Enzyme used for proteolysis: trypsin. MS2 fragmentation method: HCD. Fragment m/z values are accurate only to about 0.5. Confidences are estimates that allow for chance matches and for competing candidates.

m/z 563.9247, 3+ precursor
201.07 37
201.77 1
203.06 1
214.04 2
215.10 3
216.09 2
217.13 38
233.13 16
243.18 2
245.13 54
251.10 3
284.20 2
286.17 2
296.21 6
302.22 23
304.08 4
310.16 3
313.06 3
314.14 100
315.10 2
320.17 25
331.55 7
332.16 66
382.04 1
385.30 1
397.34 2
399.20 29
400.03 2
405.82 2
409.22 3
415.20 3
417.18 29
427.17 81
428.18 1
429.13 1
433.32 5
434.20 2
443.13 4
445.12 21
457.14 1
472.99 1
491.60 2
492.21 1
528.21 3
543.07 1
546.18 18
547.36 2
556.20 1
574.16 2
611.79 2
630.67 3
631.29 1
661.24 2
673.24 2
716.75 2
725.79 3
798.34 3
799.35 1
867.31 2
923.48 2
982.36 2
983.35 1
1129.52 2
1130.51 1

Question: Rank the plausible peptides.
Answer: DTNVMFDGHVTYYK
P(correct): 99%

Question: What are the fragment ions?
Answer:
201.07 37 none
201.77 1 none
203.06 1 none
214.04 2 none
215.10 3 none
216.09 2 none
217.13 38 b2
233.13 16 none
243.18 2 none
245.13 54 none
251.10 3 none
284.20 2 none
286.17 2 none
296.21 6 none
302.22 23 none
304.08 4 none
310.16 3 y2
313.06 3 b3-H2O
314.14 100 b3-NH3
315.10 2 none
320.17 25 none
331.55 7 none
332.16 66 none
382.04 1 none
385.30 1 none
397.34 2 none
399.20 29 none
400.03 2 none
405.82 2 none
409.22 3 none
415.20 3 none
417.18 29 none
427.17 81 none
428.18 1 none
429.13 1 none
433.32 5 none
434.20 2 none
443.13 4 none
445.12 21 none
457.14 1 none
472.99 1 none
491.60 2 none
492.21 1 none
528.21 3 none
543.07 1 none
546.18 18 none
547.36 2 none
556.20 1 none
574.16 2 none
611.79 2 none
630.67 3 none
631.29 1 none
661.24 2 none
673.24 2 none
716.75 2 none
725.79 3 none
798.34 3 none
799.35 1 none
867.31 2 y7
923.48 2 none
982.36 2 y8
983.35 1 y8 isotope
1129.52 2 y9
1130.51 1 y9 isotope

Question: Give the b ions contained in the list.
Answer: b2.

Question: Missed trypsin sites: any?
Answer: Missed cleavages: none.